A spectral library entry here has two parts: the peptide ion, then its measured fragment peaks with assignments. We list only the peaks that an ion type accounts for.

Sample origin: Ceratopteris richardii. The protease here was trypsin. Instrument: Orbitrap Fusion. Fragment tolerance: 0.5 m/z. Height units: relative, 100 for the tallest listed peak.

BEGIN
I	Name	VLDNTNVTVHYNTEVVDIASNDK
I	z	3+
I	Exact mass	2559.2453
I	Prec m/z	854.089
1174.5 100 = y21++;
903.3 67 = y16++;
1165.7 49 = y21-H2O++;
1117.2 45 = y20++;
1009.8 38 = y18++;
762.4 34 = y7;
957.6 24 = b17++;
802.9 24 = y14++;
960.5 21 = y9;
821.3 21 = y22+++;
1049.7 21 = b19++;
952.4 19 = y17++;
861.4 14 = y8;
1060.1 14 = y19++;
534.2 13 = y5;
1231.1 13 = y22++;
1190.6 10 = y11;
939.5 10 = b9-NH3;
763.4 10 = y7 13C;
900.0 9 = b16++;
686.3 9 = b12++;
1467.7 8 = y13;
463.2 8 = y4;
862.4 8 = y8 13C;
783.6 7 = y21+++;
940.5 7 = b9-NH3 13C;
1191.6 7 = y11 13C;
961.5 6 = y9 13C
END
Posterior probability: 0.99